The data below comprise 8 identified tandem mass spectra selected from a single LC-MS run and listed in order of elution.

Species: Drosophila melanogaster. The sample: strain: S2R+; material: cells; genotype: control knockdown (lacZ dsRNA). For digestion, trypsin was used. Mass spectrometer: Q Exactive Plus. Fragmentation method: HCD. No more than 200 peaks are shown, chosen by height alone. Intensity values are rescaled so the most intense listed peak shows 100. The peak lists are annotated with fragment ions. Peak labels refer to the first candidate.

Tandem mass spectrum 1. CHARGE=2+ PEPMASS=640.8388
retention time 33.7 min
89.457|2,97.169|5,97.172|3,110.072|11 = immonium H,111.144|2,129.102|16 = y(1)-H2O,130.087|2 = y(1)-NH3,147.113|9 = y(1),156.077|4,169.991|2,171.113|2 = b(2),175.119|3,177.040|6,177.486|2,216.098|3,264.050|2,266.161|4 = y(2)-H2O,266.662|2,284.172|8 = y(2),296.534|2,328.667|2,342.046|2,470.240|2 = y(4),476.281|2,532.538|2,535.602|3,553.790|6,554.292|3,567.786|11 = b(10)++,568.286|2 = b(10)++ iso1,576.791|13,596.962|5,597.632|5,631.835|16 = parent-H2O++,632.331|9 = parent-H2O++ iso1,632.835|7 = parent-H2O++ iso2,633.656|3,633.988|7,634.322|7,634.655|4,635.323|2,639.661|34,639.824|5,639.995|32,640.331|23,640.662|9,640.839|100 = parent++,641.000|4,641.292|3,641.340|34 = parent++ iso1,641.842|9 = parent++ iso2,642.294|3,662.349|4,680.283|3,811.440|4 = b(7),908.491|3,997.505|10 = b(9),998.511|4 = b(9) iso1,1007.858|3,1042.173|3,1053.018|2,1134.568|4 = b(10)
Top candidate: GLQNRIEGEHK
Reliability: probable

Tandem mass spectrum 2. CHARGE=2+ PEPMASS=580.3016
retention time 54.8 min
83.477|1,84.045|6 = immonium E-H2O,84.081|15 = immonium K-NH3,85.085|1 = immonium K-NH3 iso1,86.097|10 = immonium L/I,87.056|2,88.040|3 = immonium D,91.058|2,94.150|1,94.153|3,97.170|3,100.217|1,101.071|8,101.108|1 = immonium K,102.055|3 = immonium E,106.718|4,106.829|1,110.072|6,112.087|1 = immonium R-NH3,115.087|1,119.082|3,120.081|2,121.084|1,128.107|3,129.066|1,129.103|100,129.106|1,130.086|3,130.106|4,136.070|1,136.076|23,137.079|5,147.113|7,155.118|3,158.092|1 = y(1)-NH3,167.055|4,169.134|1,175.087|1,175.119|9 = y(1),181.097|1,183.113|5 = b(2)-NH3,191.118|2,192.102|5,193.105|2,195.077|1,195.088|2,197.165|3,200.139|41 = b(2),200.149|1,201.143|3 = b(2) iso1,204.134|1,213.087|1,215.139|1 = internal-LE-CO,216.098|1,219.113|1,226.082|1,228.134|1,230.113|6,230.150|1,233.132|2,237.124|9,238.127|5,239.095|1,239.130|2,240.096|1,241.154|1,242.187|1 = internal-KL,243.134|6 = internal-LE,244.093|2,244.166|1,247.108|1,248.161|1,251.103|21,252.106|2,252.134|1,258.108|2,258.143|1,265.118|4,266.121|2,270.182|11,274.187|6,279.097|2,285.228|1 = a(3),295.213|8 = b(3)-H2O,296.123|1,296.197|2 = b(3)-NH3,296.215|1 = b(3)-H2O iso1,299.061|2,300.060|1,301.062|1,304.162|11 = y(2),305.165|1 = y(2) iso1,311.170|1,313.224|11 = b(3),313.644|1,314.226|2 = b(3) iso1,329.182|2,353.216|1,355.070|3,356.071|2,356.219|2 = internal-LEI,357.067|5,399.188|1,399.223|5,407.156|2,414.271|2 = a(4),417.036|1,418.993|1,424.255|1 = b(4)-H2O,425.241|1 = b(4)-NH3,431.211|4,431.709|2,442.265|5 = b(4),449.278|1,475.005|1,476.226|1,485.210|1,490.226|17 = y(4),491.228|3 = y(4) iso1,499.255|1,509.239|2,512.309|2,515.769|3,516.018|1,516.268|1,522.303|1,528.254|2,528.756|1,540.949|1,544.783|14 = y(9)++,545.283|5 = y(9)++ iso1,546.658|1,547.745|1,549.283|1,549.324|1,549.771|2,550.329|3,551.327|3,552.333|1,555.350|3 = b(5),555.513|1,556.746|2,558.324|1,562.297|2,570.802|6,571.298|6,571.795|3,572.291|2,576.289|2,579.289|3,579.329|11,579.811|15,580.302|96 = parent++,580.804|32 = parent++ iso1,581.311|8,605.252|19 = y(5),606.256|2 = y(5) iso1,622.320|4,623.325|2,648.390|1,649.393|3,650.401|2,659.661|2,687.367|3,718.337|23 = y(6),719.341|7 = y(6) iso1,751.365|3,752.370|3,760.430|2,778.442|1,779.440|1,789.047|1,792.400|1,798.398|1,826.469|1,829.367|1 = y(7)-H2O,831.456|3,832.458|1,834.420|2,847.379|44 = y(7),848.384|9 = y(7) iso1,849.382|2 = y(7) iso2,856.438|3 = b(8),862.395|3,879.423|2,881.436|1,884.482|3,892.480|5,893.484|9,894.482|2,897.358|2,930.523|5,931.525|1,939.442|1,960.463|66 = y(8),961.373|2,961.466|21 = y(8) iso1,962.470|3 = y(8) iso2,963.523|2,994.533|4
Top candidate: AKLEIDGEER
Reliability: secure

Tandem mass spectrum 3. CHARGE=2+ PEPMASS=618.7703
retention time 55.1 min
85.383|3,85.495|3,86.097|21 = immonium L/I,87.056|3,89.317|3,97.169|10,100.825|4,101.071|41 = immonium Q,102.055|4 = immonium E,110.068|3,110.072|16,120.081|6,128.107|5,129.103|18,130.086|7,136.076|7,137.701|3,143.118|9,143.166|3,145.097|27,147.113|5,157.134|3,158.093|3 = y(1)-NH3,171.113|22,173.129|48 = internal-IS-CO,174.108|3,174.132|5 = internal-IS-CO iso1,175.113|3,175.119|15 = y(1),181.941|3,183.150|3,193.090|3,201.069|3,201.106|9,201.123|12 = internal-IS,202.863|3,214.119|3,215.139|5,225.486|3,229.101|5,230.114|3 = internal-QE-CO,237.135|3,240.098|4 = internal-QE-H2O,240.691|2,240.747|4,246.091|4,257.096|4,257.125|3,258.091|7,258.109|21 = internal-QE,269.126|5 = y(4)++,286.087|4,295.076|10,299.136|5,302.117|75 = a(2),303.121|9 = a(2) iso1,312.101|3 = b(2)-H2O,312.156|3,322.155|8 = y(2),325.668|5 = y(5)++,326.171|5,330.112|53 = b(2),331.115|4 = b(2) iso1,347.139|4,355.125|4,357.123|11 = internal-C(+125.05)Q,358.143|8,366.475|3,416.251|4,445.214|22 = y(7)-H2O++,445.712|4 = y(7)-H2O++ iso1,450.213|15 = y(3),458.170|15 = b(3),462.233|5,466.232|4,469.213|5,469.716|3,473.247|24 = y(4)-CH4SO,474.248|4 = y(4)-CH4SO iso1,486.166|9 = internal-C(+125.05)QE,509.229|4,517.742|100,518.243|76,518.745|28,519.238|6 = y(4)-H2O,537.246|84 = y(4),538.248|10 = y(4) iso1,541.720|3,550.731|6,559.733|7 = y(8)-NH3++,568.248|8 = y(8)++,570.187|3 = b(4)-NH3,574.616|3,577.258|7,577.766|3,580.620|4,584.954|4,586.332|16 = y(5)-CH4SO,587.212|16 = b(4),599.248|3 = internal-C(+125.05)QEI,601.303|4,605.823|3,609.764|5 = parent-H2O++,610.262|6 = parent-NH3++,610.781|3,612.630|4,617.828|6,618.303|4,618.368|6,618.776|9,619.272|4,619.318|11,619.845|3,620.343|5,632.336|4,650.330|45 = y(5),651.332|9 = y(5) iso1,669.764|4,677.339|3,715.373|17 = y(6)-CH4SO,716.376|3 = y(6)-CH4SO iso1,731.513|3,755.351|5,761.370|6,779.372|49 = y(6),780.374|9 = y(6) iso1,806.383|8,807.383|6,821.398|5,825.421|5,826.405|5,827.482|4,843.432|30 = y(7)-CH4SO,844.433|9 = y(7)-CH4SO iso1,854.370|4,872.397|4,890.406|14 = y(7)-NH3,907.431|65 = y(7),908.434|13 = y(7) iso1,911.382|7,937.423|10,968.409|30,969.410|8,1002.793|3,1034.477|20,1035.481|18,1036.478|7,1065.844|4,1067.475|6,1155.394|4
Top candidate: TC(+125.05)QEISQM(+15.99)R
Reliability: secure

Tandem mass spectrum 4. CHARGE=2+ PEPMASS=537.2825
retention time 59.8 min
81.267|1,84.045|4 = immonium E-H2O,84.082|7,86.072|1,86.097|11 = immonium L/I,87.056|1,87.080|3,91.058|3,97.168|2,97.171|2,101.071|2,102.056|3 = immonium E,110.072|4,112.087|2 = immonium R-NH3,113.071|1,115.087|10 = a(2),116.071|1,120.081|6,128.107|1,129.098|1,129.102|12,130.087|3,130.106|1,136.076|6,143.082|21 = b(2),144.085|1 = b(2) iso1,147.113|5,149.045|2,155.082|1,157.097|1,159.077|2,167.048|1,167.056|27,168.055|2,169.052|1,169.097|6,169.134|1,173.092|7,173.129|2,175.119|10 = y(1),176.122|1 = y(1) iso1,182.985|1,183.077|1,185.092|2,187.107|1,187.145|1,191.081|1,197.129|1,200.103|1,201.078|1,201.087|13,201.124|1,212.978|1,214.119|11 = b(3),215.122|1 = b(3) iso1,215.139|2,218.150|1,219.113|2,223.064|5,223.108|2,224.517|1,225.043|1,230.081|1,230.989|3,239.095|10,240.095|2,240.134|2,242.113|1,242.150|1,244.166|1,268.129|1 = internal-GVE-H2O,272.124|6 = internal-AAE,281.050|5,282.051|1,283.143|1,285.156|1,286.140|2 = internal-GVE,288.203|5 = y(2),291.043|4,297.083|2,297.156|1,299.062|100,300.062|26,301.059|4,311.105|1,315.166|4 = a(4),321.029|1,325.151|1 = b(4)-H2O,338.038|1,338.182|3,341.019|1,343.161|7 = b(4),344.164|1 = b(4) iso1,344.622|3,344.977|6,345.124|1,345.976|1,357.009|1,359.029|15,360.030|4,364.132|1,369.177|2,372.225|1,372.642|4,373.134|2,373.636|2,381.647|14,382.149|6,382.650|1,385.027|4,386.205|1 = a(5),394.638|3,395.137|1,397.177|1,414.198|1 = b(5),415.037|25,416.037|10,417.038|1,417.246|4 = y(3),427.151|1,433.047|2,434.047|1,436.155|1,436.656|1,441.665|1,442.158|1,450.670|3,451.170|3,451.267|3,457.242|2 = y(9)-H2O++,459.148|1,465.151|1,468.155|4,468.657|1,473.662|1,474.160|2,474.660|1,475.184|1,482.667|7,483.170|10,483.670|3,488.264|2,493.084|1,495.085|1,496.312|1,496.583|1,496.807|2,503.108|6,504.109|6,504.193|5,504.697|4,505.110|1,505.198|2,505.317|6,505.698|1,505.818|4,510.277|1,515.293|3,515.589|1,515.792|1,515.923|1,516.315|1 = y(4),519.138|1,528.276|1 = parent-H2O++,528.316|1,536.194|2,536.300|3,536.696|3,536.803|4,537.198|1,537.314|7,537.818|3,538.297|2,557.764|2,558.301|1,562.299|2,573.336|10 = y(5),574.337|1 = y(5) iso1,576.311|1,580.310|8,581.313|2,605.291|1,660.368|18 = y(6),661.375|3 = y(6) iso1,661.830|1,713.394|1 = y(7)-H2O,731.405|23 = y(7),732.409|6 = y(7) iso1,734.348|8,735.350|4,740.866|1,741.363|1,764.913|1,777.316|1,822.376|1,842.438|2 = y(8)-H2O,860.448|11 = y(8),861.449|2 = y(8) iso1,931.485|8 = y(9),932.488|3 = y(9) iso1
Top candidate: AAAEASGVELR
Reliability: secure

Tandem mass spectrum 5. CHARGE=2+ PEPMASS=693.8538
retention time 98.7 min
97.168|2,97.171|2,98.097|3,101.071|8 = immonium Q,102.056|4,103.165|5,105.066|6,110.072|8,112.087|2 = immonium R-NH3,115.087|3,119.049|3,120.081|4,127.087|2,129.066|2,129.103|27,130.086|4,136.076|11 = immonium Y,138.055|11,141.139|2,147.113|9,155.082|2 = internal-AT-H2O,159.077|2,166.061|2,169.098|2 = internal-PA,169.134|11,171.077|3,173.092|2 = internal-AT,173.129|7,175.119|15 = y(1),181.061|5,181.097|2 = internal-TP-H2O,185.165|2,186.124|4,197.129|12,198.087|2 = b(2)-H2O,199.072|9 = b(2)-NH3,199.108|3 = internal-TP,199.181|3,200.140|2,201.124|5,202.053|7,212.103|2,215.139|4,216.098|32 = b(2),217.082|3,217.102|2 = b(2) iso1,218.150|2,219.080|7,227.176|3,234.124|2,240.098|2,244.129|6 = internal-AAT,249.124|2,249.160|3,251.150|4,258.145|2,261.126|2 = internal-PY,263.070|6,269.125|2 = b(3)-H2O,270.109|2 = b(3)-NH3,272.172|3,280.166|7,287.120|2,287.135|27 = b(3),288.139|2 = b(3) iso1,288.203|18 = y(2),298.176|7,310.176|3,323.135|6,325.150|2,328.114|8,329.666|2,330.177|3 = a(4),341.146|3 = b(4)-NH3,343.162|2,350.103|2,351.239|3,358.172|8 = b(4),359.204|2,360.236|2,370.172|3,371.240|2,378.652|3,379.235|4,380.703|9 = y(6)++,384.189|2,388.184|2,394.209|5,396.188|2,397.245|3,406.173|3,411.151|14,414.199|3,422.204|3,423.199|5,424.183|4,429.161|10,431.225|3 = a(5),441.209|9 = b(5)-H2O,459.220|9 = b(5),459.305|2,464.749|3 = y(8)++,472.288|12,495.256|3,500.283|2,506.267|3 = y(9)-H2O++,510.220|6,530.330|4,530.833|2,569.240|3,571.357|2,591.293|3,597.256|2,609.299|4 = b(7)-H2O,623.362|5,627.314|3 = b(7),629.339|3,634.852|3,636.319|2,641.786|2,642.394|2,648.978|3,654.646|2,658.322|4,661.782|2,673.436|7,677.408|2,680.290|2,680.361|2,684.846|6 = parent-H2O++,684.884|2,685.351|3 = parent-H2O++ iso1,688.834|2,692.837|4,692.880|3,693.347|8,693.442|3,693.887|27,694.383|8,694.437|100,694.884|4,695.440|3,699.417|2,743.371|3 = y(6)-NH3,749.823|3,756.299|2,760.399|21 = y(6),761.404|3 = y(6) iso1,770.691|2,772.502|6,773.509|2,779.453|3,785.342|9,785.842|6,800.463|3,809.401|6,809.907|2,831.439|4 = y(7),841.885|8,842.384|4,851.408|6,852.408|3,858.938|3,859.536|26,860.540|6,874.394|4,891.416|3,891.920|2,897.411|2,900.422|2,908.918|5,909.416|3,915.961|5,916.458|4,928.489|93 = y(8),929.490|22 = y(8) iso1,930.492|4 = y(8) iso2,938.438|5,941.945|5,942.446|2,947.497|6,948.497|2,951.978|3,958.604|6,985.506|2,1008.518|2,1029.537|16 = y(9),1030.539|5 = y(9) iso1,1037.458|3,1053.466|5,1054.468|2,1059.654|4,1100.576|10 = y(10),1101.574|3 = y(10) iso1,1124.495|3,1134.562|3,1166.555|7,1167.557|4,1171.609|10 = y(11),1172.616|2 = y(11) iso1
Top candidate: SQAATPAPPYDLR
Reliability: secure

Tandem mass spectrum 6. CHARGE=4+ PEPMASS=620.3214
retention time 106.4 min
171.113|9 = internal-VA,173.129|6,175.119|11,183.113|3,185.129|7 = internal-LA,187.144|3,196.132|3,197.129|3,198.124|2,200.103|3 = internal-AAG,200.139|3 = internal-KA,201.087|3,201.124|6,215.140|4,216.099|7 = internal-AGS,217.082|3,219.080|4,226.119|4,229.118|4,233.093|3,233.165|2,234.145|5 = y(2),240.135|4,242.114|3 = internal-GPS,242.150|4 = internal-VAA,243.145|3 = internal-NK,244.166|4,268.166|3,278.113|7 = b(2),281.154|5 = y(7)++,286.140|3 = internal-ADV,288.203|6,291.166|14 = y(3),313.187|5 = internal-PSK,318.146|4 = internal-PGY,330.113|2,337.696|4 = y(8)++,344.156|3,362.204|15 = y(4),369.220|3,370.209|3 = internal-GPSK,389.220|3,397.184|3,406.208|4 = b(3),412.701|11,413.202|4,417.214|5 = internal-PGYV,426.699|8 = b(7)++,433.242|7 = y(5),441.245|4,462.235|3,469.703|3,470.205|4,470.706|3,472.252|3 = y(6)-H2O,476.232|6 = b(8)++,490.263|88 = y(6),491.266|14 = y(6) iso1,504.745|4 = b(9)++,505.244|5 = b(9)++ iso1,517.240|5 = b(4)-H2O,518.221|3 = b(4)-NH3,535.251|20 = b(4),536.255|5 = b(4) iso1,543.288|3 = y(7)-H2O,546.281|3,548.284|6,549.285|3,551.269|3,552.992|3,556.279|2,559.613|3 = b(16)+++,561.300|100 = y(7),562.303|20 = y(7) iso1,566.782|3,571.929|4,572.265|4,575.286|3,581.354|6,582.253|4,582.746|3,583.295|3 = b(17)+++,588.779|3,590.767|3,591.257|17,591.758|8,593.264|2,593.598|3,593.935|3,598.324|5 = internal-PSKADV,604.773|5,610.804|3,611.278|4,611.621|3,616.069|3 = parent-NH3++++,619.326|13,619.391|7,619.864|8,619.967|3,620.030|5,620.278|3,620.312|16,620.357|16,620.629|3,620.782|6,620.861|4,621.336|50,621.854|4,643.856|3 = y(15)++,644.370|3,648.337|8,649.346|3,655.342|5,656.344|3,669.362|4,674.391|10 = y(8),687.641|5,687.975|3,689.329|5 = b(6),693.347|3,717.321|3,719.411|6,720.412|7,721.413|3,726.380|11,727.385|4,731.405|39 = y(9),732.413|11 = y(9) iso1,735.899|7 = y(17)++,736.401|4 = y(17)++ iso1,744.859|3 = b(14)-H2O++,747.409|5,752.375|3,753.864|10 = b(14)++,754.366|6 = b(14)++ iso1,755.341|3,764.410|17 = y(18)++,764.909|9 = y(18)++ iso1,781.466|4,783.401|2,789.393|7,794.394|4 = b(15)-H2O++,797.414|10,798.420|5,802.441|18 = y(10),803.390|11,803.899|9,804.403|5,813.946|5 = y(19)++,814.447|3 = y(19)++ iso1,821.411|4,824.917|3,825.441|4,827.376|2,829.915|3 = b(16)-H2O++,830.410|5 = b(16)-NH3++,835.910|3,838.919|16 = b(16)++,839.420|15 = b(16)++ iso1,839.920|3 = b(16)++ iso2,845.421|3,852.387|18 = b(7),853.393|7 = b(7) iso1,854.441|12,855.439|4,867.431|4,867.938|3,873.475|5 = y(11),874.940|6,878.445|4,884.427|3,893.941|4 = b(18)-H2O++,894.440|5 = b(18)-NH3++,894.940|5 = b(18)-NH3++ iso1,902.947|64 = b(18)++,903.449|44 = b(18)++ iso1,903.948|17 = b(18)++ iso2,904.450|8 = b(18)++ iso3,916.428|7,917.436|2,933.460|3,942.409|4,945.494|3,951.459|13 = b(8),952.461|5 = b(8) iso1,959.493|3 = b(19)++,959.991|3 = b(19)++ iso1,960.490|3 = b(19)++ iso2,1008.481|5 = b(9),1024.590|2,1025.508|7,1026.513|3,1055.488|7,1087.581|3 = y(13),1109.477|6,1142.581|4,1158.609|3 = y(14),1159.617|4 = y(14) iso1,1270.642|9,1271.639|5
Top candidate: YNKEPGYVGPSKADVAAGLAGAAGSK
Reliability: secure

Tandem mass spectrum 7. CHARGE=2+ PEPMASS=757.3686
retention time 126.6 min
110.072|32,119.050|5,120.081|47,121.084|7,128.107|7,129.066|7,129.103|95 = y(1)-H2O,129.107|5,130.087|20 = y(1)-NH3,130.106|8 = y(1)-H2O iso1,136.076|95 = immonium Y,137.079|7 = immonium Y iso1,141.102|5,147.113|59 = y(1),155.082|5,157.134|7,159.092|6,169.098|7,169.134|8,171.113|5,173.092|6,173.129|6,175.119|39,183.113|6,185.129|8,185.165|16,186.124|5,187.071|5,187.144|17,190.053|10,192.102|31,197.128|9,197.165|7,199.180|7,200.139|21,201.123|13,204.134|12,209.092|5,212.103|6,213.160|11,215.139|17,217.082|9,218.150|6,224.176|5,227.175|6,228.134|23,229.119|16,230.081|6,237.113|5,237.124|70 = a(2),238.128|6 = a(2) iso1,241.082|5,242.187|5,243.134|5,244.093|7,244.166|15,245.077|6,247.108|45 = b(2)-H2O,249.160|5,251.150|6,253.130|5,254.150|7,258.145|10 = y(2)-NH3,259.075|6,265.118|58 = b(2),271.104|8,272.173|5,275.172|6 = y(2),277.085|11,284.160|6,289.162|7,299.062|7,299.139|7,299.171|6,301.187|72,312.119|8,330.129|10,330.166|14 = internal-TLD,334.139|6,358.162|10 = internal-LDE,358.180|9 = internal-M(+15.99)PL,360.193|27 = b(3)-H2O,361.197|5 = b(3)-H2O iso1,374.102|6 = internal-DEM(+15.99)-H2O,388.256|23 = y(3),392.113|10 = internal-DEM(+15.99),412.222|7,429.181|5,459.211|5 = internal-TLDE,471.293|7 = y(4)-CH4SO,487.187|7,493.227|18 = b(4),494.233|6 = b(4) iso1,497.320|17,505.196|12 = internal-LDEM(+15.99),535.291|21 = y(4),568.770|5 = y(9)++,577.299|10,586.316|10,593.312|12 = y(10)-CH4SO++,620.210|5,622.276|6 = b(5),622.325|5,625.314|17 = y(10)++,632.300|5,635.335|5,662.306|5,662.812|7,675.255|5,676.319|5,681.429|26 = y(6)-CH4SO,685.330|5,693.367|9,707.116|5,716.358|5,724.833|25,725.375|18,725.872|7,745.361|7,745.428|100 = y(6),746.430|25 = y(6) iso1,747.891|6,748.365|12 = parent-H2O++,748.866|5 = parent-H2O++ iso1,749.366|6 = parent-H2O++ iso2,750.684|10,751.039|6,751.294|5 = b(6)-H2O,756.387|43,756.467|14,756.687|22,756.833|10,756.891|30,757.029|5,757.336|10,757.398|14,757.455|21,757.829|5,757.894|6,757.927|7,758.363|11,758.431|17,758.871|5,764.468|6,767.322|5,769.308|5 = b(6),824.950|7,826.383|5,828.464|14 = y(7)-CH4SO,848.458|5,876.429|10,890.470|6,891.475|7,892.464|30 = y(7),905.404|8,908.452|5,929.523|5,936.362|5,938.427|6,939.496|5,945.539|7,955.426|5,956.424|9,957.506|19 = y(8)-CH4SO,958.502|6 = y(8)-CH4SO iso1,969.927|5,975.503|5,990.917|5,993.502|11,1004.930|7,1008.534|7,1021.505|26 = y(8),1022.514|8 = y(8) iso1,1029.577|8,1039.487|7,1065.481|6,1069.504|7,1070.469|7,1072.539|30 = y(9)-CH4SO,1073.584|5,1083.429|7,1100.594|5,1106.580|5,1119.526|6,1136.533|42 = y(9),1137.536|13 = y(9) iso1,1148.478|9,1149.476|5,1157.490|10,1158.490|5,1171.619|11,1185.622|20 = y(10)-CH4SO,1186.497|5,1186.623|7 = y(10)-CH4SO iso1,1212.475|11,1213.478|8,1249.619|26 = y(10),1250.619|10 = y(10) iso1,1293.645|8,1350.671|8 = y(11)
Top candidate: YTLDEM(+15.99)PLM(+15.99)LQK
Reliability: secure

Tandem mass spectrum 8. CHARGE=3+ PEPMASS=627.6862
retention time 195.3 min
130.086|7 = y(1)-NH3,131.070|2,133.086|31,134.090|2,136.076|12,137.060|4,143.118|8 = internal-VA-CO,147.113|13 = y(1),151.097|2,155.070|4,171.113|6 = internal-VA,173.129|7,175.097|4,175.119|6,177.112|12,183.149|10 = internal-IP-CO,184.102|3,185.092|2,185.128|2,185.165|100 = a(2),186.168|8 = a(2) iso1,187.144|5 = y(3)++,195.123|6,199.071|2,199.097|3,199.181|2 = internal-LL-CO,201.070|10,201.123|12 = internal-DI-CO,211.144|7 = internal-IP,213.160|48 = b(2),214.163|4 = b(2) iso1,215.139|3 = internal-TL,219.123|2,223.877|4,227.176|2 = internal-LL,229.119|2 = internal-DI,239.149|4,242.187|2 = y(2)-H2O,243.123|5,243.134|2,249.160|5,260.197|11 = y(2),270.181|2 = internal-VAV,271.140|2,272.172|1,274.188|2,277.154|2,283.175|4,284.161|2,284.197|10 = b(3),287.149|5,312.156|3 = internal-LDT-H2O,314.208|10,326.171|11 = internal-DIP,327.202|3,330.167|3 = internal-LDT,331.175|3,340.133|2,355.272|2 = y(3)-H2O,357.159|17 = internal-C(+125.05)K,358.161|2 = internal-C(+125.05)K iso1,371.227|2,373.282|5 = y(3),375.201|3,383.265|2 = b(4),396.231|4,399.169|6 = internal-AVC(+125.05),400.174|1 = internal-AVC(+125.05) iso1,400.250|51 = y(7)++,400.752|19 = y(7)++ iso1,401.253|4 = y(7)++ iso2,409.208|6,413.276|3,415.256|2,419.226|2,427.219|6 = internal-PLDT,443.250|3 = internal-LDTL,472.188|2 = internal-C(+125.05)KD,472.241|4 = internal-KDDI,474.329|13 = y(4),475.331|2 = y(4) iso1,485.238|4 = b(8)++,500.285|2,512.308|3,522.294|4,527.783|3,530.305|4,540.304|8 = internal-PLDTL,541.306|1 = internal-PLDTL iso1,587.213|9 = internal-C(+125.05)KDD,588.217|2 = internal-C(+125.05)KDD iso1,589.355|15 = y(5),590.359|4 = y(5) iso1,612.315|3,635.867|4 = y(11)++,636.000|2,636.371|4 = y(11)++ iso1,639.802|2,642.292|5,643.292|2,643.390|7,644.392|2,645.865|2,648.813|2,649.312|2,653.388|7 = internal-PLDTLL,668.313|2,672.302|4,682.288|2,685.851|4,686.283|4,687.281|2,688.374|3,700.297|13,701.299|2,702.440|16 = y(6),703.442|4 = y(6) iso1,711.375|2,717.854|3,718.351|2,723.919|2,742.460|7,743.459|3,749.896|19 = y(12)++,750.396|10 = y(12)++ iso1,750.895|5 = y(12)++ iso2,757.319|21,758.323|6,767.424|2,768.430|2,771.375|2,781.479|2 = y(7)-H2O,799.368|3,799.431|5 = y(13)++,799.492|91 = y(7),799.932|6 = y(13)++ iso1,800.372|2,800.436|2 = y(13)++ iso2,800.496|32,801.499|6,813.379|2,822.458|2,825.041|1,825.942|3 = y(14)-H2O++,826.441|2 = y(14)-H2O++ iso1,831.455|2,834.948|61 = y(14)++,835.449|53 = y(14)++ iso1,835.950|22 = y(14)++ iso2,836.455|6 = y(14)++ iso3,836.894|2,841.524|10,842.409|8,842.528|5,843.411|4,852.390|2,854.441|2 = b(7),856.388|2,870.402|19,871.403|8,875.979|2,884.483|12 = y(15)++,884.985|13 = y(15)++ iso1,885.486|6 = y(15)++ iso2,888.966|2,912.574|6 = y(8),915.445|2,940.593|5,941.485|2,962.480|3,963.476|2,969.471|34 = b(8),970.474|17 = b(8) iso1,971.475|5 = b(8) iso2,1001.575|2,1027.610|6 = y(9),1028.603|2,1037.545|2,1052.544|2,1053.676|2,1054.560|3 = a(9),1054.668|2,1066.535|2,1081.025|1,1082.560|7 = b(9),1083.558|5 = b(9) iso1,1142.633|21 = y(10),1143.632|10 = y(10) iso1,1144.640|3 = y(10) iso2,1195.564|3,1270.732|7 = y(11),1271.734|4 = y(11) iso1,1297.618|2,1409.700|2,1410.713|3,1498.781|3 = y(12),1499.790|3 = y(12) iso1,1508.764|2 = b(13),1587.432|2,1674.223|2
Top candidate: IVAVC(+125.05)KDDIPLDTLLK
Reliability: secure